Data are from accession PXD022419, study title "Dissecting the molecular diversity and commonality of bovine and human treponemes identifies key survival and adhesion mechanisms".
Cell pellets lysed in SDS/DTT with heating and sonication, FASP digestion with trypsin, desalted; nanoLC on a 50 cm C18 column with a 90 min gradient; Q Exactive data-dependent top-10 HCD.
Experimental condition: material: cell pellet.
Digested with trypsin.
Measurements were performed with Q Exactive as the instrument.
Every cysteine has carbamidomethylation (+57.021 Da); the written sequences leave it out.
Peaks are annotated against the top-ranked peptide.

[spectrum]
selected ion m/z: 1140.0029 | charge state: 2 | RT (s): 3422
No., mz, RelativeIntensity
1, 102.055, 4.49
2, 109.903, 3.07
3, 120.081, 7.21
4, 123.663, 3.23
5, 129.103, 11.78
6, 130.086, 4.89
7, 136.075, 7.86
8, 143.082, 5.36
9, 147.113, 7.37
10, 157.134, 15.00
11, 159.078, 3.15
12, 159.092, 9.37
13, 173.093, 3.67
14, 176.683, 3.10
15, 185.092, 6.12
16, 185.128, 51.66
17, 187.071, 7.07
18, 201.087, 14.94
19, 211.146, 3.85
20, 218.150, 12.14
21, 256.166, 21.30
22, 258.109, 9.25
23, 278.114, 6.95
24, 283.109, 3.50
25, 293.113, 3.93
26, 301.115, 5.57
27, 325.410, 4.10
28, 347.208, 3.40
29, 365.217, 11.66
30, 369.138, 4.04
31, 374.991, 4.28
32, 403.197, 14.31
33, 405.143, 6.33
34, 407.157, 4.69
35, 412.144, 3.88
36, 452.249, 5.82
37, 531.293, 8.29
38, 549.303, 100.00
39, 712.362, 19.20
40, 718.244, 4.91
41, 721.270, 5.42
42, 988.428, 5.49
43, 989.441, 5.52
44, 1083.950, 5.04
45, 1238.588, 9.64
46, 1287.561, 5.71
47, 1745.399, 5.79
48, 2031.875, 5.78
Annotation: 147.113 is y1, 218.150 is y2, 365.217 is y3, 452.249 is y4, 549.303 is y5, 712.362 is y6, 185.128 is b2, 256.166 is b3, 129.103 is y1-H2O, 130.086 is y1-NH3, 347.208 is y3-H2O, 531.293 is y5-H2O, 1238.588 is y10-CH4SO, 157.134 is a2, 143.082 is internal-AA, 173.093 is internal-AE-CO, 185.092 is internal-PS, 187.071 is internal-EG, 201.087 is internal-AE, 258.109 is internal-QE, 278.114 is internal-NY, 293.113 is internal-YE, 301.115 is internal-GEN, 403.197 is internal-PSFA, 405.143 is internal-QEM[Oxidation], 407.157 is internal-ENY, 102.055 is imm E, 120.081 is imm F, 136.075 is imm Y, 159.092 is imm W
Assignment: LAAEGENYEWQEM[Oxidation]YPSFAK (almost certain)
Precursor mass error: +1.1 ppm
Measured neutral mass: 2277.991 Da